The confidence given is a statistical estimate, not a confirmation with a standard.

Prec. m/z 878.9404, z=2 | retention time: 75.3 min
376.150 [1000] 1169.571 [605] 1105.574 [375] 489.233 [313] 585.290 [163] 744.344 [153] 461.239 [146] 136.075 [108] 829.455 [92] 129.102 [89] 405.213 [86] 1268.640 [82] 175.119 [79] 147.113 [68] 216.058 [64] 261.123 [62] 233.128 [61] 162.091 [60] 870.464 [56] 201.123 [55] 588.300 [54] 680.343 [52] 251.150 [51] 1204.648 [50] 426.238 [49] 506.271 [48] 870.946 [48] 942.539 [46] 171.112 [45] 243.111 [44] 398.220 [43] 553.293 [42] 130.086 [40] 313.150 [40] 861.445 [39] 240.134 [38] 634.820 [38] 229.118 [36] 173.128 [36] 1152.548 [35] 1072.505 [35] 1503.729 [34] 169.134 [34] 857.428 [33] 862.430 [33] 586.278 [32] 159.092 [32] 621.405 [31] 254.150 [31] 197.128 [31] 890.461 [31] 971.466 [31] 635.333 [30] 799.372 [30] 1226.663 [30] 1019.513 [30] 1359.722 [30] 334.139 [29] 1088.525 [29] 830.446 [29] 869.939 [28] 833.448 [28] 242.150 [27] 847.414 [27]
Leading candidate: (+42.01)-FADIVPTNLPHM(+15.99)TSR [75%]; or (+42.01)-FADIVPTNLPH(+15.99)MTSR [10%]
Protein match: Cytochrome P450 2D26 (Cyp2d26, Q8CIM7); Residues: 369-383; Measured neutral mass: 1755.866 Da
Peak annotations (first sequence):
376.150 [1000] [b3] 1169.571 [605] [y10] 1105.574 [375] [y10-CH4SO] 489.233 [313] [b4] 585.290 [163] [y10 2+] 744.344 [153] [y6] 461.239 [146] [a4] 136.075 [108] [?] 829.455 [92] [?] 129.102 [89] [?] 405.213 [86] [?] 1268.640 [82] [y11] 175.119 [79] [y1] 147.113 [68] [?] 216.058 [64] [?] 261.123 [62] [b2] 233.128 [61] [a2] 162.091 [60] [a1] 870.464 [56] [?] 201.123 [55] [DI-CO internal] 588.300 [54] [b5] 680.343 [52] [y6-CH4SO] 251.150 [51] [?] 1204.648 [50] [y11-CH4SO] 426.238 [49] [?] 506.271 [48] [?] 870.946 [48] [?] 942.539 [46] [?] 171.112 [45] [?] 243.111 [44] [b2-H2O] 398.220 [43] [?] 553.293 [42] [y10-CH4SO 2+] 130.086 [40] [?] 313.150 [40] [PTN internal] 861.445 [39] [?] 240.134 [38] [?] 634.820 [38] [y11 2+] 229.118 [36] [DI internal] 173.128 [36] [?] 1152.548 [35] [y10-NH3] 1072.505 [35] [?] 1503.729 [34] [?] 169.134 [34] [VP-CO internal] 857.428 [33] [y7] 862.430 [33] [?] 586.278 [32] [?] 159.092 [32] [?] 621.405 [31] [?] 254.150 [31] [?] 197.128 [31] [VP internal] 890.461 [31] [?] 971.466 [31] [y8] 635.333 [30] [?] 799.372 [30] [?] 1226.663 [30] [?] 1019.513 [30] [?] 1359.722 [30] [?] 334.139 [29] [?] 1088.525 [29] [?] 830.446 [29] [?] 869.939 [28] [?] 833.448 [28] [?] 242.150 [27] [?] 847.414 [27] [?]

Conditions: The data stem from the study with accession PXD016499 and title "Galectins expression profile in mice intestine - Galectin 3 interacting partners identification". The origin of the sample is Mus musculus. Jejunum enterocyte lysates (Triton X-100/NP40); lactose-agarose pull-down with on-bead trypsin/LysC digestion, or Gal3-His Ni-NTA pull-down, SDS-PAGE band, in-gel digestion, StageTip desalting; nanoLC-MS/MS on Q Exactive HF-X or Orbitrap Fusion. Sample details: strain: C57BL/6; material: jejunum enterocytes. Protein digestion was performed with trypsin. Fragmentation used: HCD.